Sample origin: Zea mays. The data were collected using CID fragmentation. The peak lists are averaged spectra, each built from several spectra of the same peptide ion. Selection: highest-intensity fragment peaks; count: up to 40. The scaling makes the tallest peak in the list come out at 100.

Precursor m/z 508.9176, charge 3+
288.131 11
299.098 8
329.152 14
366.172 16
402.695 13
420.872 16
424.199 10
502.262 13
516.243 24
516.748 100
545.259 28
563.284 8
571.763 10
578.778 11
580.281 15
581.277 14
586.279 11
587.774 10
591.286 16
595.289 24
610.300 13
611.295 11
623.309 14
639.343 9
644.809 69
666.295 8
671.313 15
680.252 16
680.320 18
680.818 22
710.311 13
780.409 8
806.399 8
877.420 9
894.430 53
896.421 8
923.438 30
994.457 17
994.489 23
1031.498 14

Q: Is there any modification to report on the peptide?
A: No modification to report.

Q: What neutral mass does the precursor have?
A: From (m/z − 1.00728) × 3 we get 1523.731 Da.

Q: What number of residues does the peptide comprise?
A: 13 residues.

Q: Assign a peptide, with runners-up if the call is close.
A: DIHGWTALHWAAF - 0.99

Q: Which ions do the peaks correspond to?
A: 580.281 y10^2+, 366.172 b3 +DIH, 710.311 b6 +GWT, 894.430 b8 +AL, 1031.498 b9 +H, 516.243 b9^2+, 644.809 b11^2+ +WA, 680.320 b12^2+ +A, 671.313 b12-H2O^2+, 329.152 int. WAA, 680.818 b12^2+ M+1

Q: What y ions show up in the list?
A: y10.

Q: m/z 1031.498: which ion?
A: The peak at m/z 1031.498 comes from b9, that is, the first 9 residues (DIHGWTALH), charge 1+.

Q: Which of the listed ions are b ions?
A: b3, b6, b8, b9, b11 and b12.